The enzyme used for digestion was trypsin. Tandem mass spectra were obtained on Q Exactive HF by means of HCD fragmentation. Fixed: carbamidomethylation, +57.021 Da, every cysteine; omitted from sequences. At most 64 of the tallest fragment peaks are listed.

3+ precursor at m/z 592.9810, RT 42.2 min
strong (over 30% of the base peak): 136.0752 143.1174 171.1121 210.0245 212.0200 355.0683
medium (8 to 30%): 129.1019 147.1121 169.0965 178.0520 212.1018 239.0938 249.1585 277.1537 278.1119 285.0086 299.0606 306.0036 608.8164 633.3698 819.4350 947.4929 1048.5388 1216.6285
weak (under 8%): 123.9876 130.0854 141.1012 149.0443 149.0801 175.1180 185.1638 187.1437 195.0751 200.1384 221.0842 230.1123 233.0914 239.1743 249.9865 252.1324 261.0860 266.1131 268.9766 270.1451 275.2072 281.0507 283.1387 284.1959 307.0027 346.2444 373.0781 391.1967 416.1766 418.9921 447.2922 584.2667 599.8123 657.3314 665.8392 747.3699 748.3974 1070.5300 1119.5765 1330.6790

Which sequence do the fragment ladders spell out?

For the precursor at m/z 592.9810 in charge state 3+, the neutral mass is 1775.921 Da.

The y series is read from the C-terminus and starts from water plus a proton (19.018):
y1 147.1121: +128.0943 = K
y2 275.2072: +128.0951 = K
y3 346.2444: +71.0372 = A
y4 447.2922: +101.0478 = T
y5 633.3698: +186.0776 = W
y6 748.3974: +115.0276 = D
y7 819.4350: +71.0376 = A
y8 947.4929: +128.0579 = Q
y9 1048.5388: +101.0459 = T
y10 1119.5765: +71.0377 = A
y11 1216.6285: +97.0520 = P
y12 1330.6790: +114.0505 = N
Last y ion to whole peptide (MH+): 446.25 = a gap, left open

b ions in order from the N-terminus, measured from a proton (1.007):
b2 171.1121: +170.1048 = a gap (could be A + V, or G + L/I, in either order)
b3 284.1959: +113.0838 = L/I

Between the cleavages of b 284.1959 and y 1330.6790, by the precursor mass: 163.06 = Y

Result: <gap 170.1048>LYNPATQADWTAKK, incomplete where a mass is shown. L stands for leucine or isoleucine, which have the same mass.

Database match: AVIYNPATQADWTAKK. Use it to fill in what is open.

170.1048: AV, 170.106 by calculation
Its calculated mass is 1775.921 Da, and the precursor gives 1775.921.

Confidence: 0.99
Fragment ions: 147.11 = y1 | 275.21 = y2 | 346.24 = y3 | 447.29 = y4 | 633.37 = y5 | 748.40 = y6 | 819.44 = y7 | 947.49 = y8 | 1048.54 = y9 | 1119.58 = y10 | 1216.63 = y11 | 608.82 = y11 2+ | 1330.68 = y12 | 665.84 = y12 2+ | 747.37 = y13 2+ | 171.11 = b2 | 284.20 = b3 | 129.10 = y1-H2O | 130.09 = y1-NH3 | 599.81 = y11-H2O 2+ | 657.33 = y12-NH3 2+ | 143.12 = a2 | 252.13 = internal-PAT-H2O | 270.15 = internal-PAT | 283.14 = internal-NPA | 391.20 = internal-IYN | 416.18 = internal-TQAD | 584.27 = internal-PATQAD | 136.08 = imm(Y)